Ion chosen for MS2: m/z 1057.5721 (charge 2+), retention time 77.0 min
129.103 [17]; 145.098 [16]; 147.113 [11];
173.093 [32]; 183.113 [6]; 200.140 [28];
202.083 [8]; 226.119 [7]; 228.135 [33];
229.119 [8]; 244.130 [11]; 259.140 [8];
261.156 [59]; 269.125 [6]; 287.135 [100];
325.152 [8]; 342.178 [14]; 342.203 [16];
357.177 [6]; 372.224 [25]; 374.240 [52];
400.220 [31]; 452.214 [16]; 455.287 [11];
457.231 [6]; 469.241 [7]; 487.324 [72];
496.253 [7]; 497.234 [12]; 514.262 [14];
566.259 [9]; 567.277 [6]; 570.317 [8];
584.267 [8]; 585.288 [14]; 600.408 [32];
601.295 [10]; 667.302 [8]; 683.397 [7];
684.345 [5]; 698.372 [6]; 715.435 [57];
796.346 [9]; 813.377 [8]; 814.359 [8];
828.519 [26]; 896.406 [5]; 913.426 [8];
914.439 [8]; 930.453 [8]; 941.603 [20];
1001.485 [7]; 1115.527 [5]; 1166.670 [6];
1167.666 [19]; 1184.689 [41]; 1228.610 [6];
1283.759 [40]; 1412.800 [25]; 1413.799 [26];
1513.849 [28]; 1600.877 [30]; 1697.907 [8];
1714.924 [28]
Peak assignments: y1 +K at 147.113, y2 +N at 261.156, y3 +L at 374.240, y4 +L at 487.324, y5 +I at 600.408, y6 +D at 715.435, y7 +I at 828.519, y8 +L at 941.603, y10 +QD at 1184.689, y11 +V at 1283.759, y12 +E at 1412.800, y13 +T at 1513.849, y14 +S at 1600.877, y15 +N at 1714.924, b2 +TA at 173.093, b3 +N at 287.135, b4 +L at 400.220, b5 +N at 514.262, b6 +S at 601.295, b9 +TEV at 930.453, y1-H2O at 129.103, y2-NH3 at 244.130, y10-H2O at 1166.670, y10-NH3 at 1167.666, y15-NH3 at 1697.907, b3-H2O at 269.125, b5-H2O at 496.253, b5-NH3 at 497.234, b6-NH3 at 584.267, b8-H2O at 813.377, b8-NH3 at 814.359, b9-NH3 at 913.426, a2 at 145.098, a3 at 259.140, a4 at 372.224, int NL-CO at 200.140, int NS at 202.083, int NL at 228.135, int EV at 229.119, int NLN at 342.178, int DLI at 342.203, int EVQ at 357.177, int LIDI at 455.287, int DLID at 457.231, y12 iso1 at 1413.799
Putative peptide: TANLNSTEVQDLIDILLNK
Confidence: confident, 99%
PTMs: none; Formula: C91H156N24O33; Monoisotopic mass: 2113.1267 Da; Backbone bonds with an ion: 16 of 18; From protein: Ribosome-binding protein 1-like (LOC116301044, A0A6P8IH09); Precursor neutral mass: 2113.130 Da; Stretches of unproven order: T1-A2, Q10-D11

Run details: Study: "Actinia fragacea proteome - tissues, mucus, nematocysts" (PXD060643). Sample source (organism): Actinia fragacea. Experimental condition: extract: SDT buffer protein extract, trypsin digest. Proteolysis: trypsin. Mass spectrometer Q Exactive HF, fragmentation HCD.